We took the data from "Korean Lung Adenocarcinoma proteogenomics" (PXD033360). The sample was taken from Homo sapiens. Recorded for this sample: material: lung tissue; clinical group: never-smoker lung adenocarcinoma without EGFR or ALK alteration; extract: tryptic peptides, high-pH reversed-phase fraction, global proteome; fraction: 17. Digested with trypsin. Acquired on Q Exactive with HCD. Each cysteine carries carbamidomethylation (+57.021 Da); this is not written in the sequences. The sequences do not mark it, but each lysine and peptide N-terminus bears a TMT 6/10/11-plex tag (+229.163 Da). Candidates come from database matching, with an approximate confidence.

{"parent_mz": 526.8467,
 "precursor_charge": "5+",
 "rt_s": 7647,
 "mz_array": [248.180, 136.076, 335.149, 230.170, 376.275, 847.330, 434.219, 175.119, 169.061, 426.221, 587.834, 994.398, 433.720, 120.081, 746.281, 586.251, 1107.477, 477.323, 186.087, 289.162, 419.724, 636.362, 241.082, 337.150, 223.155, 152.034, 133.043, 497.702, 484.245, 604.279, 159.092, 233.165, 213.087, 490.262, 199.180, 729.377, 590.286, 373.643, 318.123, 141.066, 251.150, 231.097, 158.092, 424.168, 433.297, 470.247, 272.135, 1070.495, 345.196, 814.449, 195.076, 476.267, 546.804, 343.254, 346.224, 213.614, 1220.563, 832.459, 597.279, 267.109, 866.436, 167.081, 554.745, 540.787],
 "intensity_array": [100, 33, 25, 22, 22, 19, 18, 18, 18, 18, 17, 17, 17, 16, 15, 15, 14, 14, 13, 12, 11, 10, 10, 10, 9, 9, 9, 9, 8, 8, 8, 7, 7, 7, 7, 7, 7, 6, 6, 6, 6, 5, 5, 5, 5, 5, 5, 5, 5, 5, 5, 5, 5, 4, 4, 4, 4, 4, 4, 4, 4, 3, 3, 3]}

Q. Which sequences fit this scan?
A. GQEETPSWEHILFTCCHNR
Confidence: 0.99
Other candidates: nothing close

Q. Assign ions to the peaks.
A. Imm-F 120.081, Imm-C(cam) 133.043, y1-NH3 158.092, Imm-W 159.092, y1 175.119, y3++ 213.614, intact tag 230.170, y2-NH3 272.135, y2 289.162, y5++ 373.643, y6++ 424.168, y3 426.221, y7++ 497.702, y4 586.251, y5 746.281, y6 847.330, y7 994.398, y8 1107.477, y9 1220.563

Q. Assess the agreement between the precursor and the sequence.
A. Expected m/z 526.8474; deviation -1.3 ppm.

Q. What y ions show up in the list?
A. y1, y2, y3, y4, y5, y6, y7, y8 and y9.

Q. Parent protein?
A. 5'(3')-deoxyribonucleotidase, cytosolic type (NT5C, Q8TCD5), residues 151 to 169.